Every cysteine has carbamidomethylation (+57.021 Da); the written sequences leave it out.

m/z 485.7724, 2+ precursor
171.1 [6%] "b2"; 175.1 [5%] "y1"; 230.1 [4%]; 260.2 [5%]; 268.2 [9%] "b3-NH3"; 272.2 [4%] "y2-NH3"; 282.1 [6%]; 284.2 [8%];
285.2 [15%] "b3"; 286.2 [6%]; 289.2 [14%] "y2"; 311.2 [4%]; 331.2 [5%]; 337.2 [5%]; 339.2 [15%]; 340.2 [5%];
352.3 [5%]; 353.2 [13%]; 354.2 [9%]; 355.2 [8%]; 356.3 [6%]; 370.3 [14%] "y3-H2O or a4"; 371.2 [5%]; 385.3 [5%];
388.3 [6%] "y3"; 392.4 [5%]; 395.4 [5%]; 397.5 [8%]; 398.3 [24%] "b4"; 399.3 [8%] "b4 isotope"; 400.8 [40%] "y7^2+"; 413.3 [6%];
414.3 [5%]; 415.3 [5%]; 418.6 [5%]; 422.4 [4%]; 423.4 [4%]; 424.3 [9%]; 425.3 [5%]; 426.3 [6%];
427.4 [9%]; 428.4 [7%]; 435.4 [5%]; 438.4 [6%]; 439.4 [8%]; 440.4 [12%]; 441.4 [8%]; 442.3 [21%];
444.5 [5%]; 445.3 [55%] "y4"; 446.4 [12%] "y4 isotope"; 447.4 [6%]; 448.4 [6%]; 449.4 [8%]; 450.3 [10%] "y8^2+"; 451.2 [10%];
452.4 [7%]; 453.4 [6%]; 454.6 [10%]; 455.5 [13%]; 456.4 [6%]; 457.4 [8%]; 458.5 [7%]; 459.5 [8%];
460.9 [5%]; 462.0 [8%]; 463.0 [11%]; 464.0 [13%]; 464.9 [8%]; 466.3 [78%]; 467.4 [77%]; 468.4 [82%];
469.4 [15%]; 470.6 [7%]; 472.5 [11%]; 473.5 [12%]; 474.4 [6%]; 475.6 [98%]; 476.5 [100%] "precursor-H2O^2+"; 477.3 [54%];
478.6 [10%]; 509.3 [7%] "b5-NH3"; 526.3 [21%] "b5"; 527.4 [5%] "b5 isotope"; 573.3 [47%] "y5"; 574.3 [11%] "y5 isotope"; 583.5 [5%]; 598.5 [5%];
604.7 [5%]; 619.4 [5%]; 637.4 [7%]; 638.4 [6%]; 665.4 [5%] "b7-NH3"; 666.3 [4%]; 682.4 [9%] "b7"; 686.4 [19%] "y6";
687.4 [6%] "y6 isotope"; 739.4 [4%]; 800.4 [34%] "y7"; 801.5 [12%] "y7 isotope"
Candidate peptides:
#1 AVNLQGVNR [99%]
Modifications: none | Elemental formula: C40H71N15O13 | Mass error: -5.5 ppm | Matched intensity: 36% | Cleavages seen: 8 of 8 | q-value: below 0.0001 | Neutral mass: 969.530 Da | Order not shown by the fragments: none

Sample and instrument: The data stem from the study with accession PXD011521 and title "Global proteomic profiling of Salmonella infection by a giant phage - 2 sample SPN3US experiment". The peptides come from proteins digested with trypsin. Run on LTQ Orbitrap Velos. Low-resolution MS/MS; allow 0.5 m/z on fragment masses.